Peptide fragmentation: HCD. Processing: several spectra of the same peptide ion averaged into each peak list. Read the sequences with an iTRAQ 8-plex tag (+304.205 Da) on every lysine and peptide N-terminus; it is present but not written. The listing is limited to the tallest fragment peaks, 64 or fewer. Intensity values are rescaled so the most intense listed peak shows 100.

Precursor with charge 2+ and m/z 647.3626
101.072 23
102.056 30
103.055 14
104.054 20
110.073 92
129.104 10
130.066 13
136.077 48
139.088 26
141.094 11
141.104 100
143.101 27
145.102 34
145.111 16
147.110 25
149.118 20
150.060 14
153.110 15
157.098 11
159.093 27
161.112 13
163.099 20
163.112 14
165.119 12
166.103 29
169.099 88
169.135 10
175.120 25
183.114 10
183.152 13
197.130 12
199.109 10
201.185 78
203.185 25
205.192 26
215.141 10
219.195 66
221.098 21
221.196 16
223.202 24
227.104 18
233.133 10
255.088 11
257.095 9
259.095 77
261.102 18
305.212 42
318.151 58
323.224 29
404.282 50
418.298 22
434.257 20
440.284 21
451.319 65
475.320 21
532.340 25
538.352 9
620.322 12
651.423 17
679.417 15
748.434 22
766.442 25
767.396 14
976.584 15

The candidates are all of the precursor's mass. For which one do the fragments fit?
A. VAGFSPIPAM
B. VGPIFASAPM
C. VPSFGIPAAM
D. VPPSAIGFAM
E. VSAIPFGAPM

Choice A, VAGFSPIPAM. Tally of matched b and y ions: 9 for A, 4 for B, 3 for C, 3 for D and 4 for E.

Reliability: confident, 99%
Peak labels: 150.060 -> y1 | 221.098 -> y2 | 318.151 -> y3 | 404.282 -> b1 | 475.320 -> b2 | 532.340 -> b3 | 679.417 -> b4 | 766.442 -> b5 | 976.584 -> b7 | 748.434 -> b5-H2O | 651.423 -> a4 | 104.054 -> Imm-M | 305.212 -> whole tag